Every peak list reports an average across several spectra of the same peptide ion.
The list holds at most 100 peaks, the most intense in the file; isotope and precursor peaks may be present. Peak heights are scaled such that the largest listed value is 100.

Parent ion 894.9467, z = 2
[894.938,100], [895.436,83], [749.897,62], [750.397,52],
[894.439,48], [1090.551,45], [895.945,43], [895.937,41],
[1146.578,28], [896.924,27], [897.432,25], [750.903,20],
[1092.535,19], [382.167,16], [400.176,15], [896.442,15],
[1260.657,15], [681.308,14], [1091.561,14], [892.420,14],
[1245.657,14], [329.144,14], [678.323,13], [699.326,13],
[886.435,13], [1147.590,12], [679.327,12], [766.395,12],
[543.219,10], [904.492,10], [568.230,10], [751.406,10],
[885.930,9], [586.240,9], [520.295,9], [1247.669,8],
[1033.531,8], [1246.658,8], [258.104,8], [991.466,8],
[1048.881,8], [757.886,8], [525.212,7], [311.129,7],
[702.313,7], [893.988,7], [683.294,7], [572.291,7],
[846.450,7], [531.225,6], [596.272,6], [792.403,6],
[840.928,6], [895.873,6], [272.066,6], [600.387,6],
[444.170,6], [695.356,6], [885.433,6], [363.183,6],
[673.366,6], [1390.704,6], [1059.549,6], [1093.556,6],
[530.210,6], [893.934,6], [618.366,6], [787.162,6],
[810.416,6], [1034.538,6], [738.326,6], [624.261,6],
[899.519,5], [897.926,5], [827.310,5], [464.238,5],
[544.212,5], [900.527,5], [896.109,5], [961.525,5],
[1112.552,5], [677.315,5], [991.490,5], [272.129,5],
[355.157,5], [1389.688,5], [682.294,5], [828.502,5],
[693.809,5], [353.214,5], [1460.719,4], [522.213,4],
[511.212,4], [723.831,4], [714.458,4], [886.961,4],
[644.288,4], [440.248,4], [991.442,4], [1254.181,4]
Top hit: EQAAEGLGELIDVTSEK
P(correct): 99%
Chemical formula: C75H125N19O31
Ions assigned: parent^2+ (894.938); parent^2+ iso1 (895.436); y10 (1090.551); parent^2+ iso2 (895.945); parent^2+ iso2 (895.937); b4-H2O (382.167); b4 (400.176); parent^2+ iso3 (896.442); y12 (1260.657); b7-H2O (681.308); y10 iso1 (1091.561); b3 (329.144); y6 (678.323); b7 (699.326); parent-NH3^2+ (886.435); y15^2+ (766.395); y8 (904.492); b6-H2O (568.230); parent-H2O^2+ (885.930); b6 (586.240); y9 (1033.531); b2 (258.104); y15-NH3^2+ (757.886); b3-H2O (311.129); y13^2+ (695.356); y3 (363.183); y13 iso1 (1390.704); b11-H2O (1093.556); y9 iso1 (1034.538); b8-H2O (738.326); y4 (464.238); y13 (1389.688); b7-NH3 (682.294); y14 (1460.719); b5-H2O (511.212)

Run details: Sample species: Zea mays. Dissociation method: CID.